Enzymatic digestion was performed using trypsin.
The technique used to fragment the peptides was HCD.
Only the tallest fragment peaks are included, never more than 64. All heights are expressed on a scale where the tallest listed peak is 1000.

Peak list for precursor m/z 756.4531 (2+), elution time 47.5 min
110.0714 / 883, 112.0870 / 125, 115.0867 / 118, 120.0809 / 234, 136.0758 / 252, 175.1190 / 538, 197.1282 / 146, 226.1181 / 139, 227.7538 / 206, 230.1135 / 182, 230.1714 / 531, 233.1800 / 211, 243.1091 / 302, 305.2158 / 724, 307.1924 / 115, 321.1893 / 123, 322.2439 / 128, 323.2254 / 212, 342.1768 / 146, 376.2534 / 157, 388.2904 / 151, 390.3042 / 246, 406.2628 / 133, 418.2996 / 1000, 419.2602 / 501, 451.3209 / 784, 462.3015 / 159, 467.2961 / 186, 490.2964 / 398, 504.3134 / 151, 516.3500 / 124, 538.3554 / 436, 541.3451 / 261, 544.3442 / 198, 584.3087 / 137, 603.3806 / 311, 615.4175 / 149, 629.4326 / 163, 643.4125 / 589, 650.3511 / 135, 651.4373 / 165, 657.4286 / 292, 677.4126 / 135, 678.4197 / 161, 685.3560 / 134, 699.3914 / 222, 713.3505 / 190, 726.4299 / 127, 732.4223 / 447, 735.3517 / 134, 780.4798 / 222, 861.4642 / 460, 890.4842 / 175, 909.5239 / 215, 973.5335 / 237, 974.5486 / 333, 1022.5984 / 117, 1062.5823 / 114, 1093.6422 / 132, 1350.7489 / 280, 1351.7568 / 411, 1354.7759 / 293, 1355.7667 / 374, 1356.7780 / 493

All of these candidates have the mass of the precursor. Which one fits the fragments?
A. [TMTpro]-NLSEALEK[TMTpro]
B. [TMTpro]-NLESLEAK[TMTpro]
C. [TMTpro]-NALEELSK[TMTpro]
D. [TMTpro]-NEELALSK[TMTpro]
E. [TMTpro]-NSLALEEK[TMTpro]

Option C. Match counts for b and y ions: 3 for A, 3 for B, 13 for C, 7 for D and 3 for E.

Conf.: confident, 99%
Fragment assignments:
451.3209: y1+
538.3554: y2+
651.4373: y3+
780.4798: y4+
909.5239: y5+
1022.5984: y6+
1093.6422: y7+
419.2602: b1+
490.2964: b2+
603.3806: b3+
732.4223: b4+
861.4642: b5+
974.5486: b6+
462.3015: a2+
305.2158: intact tag